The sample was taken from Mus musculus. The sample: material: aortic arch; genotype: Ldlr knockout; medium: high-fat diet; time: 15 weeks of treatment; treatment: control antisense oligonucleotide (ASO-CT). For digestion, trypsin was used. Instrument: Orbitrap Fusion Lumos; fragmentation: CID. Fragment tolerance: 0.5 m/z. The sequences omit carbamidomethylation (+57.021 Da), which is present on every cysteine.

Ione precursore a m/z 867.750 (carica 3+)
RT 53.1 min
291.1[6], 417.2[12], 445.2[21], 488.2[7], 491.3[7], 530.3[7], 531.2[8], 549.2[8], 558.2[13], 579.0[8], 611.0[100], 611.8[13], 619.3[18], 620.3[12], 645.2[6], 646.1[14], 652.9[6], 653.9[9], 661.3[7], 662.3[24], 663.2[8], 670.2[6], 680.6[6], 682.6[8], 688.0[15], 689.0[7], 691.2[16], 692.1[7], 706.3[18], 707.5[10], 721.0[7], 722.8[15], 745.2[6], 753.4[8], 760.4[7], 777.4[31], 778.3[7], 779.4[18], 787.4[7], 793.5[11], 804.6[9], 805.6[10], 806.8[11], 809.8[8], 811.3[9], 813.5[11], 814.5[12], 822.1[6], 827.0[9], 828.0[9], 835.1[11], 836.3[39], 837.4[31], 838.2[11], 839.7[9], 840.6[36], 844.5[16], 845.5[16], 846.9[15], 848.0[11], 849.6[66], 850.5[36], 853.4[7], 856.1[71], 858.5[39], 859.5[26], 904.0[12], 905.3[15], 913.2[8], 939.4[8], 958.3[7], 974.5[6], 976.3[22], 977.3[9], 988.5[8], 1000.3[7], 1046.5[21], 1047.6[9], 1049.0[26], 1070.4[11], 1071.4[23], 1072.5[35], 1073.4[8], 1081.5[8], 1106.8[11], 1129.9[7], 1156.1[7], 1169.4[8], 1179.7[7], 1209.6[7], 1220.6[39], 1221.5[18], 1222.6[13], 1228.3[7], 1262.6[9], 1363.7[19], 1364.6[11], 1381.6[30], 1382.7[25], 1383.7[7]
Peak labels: 611.0 [y13++], 1220.6 [y13+], 777.4 [y9+], 1381.6 [b12+], 1382.7 [b12+ isotope], 976.3 [y11+], 619.3 [y7+], 706.3 [y8+], 1221.5 [y13+ isotope], 691.2 [b12++], 844.5 [b7+], 905.3 [y10+], 904.0 [b16-H2O++], 813.5 [b14++], 707.5 [y8+ isotope], 1262.6 [b11-H2O+], 977.3 [y11+ isotope], 939.4 [b17-H2O++], 913.2 [b16++], 760.4 [y9-NH3+], 1179.7 [y23++], 778.3 [y9+ isotope], 1156.1 [b22++], 1209.6 [b10+], 488.2 [b4-H2O+], 291.1 [y3+]
What it could be:
  ENFDPLQHVEATPM[+15.9949]AQASGASISGK | confident, 99%
PTMs: oxidation on M14
Chemical formula: C110H173N31O40S
Calculated mass: 2600.2177 Da
Bonds covered: 10 of 24
Taxon: Mus musculus
Measured neutral mass: 2600.228 Da
Stretches of unproven order: E1-N2, F3-Q7, H8-E10, A11-T12, P13-M14, G19-I22, S23-K25